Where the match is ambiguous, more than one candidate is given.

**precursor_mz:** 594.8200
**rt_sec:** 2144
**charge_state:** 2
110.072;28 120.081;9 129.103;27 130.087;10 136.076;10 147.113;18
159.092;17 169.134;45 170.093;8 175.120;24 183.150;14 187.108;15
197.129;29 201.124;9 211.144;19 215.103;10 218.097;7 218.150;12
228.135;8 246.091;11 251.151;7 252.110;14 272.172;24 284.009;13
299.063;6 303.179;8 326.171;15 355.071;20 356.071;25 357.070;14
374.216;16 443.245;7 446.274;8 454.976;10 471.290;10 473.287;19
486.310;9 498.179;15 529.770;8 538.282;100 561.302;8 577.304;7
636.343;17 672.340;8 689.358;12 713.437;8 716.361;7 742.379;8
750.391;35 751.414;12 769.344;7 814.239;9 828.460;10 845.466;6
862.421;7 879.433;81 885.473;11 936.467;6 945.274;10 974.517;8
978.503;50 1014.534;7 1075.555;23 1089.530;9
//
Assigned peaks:
* 175.12 = y(1)
* 303.18 = y(2)
* 374.22 = y(3)
* 473.29 = y(4)
* 636.34 = y(5)
* 750.39 = y(6)
* 879.43 = y(7)
* 978.50 = y(8)
* 1075.56 = y(9)
* 538.28 = y(9)^2
* 211.14 = b(2)
* 716.36 = b(6)
* 1014.53 = b(9)
* 529.77 = y(9)-NH3^2
* 183.15 = a(2)
* 169.13 = internal PV-CO
* 197.13 = internal PV
* 326.17 = internal PVE
* 136.08 = imm(Y)
Best match: IPVENYVAQR (prob. 0.99)
Backbone bonds with an ion: 9 of 9
Protein's organism: Homo sapiens
Order taken from the database: none

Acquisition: Origin (species): Homo sapiens. The data were collected using HCD fragmentation.